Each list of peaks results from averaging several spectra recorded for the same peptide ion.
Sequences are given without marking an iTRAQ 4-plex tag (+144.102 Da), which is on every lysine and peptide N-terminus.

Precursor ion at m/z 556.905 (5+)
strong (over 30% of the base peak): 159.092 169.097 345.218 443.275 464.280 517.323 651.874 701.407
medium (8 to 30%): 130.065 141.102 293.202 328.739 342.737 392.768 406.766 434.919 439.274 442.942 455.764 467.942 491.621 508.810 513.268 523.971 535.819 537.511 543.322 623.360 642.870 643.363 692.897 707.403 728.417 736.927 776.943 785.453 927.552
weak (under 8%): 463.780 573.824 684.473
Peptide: KVS[Phospho]VQDWPAVGPDARPLPARPR - probable, 90%
Chemical formula: C116[13C]6H199N36[15N]2O34P
Theoretical neutral mass: 2779.4891 Da
Bond coverage: 7 of 21
From protein: BMP-2-inducible protein kinase (Bmp2k, Q91Z96)
Taxon: Mus musculus
Labelled peaks:
  464.280 b6-H3PO4++
  345.218 y9+++
  159.092 imm W
  651.874 y12++
  517.323 y9++
  169.097 int PA
  701.407 y13++
  523.971 y15+++
  293.202 b3-H3PO4++
  736.927 y14++
  141.102 int PA-CO
  406.766 b5-H3PO4++
  927.552 b6-H3PO4
  643.363 y12-NH3++
  513.268 b6++
  623.360 y11++
  785.453 y15++
  342.737 b4-H3PO4++
  434.919 y12+++
  508.810 y9-NH3++
  692.897 y13-NH3++
  467.942 y13+++
  728.417 y14-NH3++
  776.943 y15-NH3++
  642.870 y12-H2O++
  491.621 y14+++

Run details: Sampled organism(s): Mus musculus. The spectra were recorded with HCD fragmentation.